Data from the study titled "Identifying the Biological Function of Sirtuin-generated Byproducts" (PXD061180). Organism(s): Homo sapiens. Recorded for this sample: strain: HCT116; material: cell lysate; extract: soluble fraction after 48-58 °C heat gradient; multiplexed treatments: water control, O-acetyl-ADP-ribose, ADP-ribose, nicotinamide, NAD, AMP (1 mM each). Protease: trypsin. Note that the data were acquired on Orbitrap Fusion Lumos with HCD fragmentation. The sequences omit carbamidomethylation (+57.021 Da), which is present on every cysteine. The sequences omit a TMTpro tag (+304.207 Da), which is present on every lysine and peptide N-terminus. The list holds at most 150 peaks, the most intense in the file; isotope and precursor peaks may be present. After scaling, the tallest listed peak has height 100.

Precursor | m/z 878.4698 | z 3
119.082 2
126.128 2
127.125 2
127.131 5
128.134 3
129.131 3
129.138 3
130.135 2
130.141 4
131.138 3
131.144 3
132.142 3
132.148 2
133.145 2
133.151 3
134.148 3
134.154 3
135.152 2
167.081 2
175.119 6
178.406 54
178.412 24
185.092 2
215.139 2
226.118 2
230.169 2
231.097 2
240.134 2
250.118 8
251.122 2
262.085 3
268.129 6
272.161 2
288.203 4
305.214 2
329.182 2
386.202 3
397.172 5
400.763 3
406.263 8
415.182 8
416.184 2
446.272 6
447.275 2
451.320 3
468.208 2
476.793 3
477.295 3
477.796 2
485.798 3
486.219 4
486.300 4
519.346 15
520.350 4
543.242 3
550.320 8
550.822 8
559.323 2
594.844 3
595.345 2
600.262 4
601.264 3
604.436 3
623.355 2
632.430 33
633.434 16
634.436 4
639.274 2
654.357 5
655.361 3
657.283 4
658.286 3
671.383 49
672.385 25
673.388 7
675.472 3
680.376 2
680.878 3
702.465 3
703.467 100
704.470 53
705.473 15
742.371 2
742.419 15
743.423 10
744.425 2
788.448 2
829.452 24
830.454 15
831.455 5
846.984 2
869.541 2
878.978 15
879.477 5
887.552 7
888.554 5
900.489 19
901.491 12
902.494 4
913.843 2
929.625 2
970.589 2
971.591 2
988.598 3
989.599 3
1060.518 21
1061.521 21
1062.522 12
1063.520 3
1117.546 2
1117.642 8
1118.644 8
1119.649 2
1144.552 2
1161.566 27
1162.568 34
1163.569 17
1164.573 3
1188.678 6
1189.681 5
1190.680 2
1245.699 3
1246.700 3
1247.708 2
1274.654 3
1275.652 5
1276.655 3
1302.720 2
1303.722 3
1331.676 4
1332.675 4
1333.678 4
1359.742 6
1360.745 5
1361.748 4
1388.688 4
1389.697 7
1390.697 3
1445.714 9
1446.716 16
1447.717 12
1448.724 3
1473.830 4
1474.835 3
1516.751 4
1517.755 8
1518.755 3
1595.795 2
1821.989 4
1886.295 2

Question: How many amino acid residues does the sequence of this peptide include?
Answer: It has 24 residues.

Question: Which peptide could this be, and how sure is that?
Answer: TLLAPSTEAGGGLTCASAPQGTLR (0.99)

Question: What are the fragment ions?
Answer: 126.128 is reporter, 127.125 is reporter, 127.131 is reporter, 128.134 is reporter, 129.131 is reporter, 129.138 is reporter, 130.135 is reporter, 130.141 is reporter, 131.138 is reporter, 131.144 is reporter, 132.142 is reporter, 132.148 is reporter, 133.145 is reporter, 133.151 is reporter, 134.148 is reporter, 134.154 is reporter, 135.152 is reporter, 167.081 is int PS-H2O, 175.119 is y1, 185.092 is int PS, 215.139 is int LT, 226.118 is int PQ, 231.097 is int TE, 262.085 is int TC, 272.161 is int GLT, 288.203 is y2, 305.214 is tag ion, 329.182 is int GGLT, 406.263 is b1, 415.182 is int PSTE, 416.184 is int PSTE isotope, 446.272 is y4, 447.275 is y4 isotope, 486.219 is int PSTEA, 519.346 is b2, 520.350 is b2 isotope, 543.242 is int PSTEAG, 604.436 is a3, 632.430 is b3, 633.434 is b3 isotope, 634.436 is b3 2nd isotope, 654.357 is y6-NH3, 655.361 is y6-NH3 isotope, 671.383 is y6, 672.385 is y6 isotope, 673.388 is y6 2nd isotope, 675.472 is a4, 703.467 is b4, 704.470 is b4 isotope, 705.473 is b4 2nd isotope, 742.419 is y7, 743.423 is y7 isotope, 744.425 is y7 2nd isotope, 829.452 is y8, 830.454 is y8 isotope, 831.455 is y8 2nd isotope, 869.541 is b6-H2O, 887.552 is b6, 888.554 is b6 isotope, 900.489 is y9, 901.491 is y9 isotope, 902.494 is y9 2nd isotope, 970.589 is b7-H2O, 971.591 is b7-H2O isotope, 988.598 is b7, 989.599 is b7 isotope, 1060.518 is y10, 1061.521 is y10 isotope, 1062.522 is y10 2nd isotope, 1063.520 is y10 3rd isotope, 1117.642 is b8, 1118.644 is b8 isotope, 1119.649 is b8 2nd isotope, 1161.566 is y11, 1162.568 is y11 isotope, 1163.569 is y11 2nd isotope, 1164.573 is y11 3rd isotope, 1188.678 is b9, 1189.681 is b9 isotope, 1190.680 is b9 2nd isotope, 1245.699 is b10, 1246.700 is b10 isotope, 1247.708 is b10 2nd isotope, 1274.654 is y12, 1302.720 is b11, 1303.722 is b11 isotope, 1331.676 is y13, 1332.675 is y13 isotope, 1333.678 is y13 2nd isotope, 1359.742 is b12, 1360.745 is b12 isotope, 1361.748 is b12 2nd isotope, 1388.688 is y14, 1445.714 is y15, 1516.751 is y16

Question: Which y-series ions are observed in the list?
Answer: y1, y2, y4, y6, y7, y8, y9, y10, y11, y12, y13, y14, y15 and y16.

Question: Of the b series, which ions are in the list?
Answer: b1, b2, b3, b4, b6, b7, b8, b9, b10, b11 and b12.